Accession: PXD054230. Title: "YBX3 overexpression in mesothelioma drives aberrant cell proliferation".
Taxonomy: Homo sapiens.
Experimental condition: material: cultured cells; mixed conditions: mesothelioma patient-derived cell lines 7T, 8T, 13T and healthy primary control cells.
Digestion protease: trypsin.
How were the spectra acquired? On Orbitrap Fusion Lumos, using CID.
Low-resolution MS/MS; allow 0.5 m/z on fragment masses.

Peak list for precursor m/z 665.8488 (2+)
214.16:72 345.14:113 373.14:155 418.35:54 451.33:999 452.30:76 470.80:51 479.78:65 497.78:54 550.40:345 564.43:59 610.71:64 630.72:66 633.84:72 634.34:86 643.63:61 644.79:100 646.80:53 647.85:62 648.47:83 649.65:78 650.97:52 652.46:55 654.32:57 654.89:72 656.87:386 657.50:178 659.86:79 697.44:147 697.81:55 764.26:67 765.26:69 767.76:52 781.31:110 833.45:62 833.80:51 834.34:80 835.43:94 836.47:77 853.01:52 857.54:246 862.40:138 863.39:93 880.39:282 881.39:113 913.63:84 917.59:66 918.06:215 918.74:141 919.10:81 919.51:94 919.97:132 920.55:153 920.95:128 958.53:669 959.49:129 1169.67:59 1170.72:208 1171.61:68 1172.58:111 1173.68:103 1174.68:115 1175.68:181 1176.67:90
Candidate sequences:
1. WWTC[+57.0215]FVK[+304.2071] | firm, 98%
Modified residues: carbamidomethylation on C4 and a TMTpro tag on K7 | Cleavages seen: 5 of 6 | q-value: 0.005 | Protein match: Actin-related protein 2/3 complex subunit 3 (ARPC3, O15145) | Observed mass: 1329.683 Da | Stretches of unproven order: none
Fragment annotation: y1+ (451.33), y5+ (958.53), precursor-H2O++ (656.87), y2+ (550.40), b6+ (880.39), y4+ (857.54), b2+ (373.14), y3+ (697.44), b6-H2O+ (862.40), y5+ isotope (959.49), b6+ isotope (881.39), a2+ (345.14), b5+ (781.31), b6-H2O+ isotope (863.39), b4+ (634.34), y1+ isotope (452.30), b5-NH3+ (764.26), y5++ (479.78), y5-H2O++ (470.80)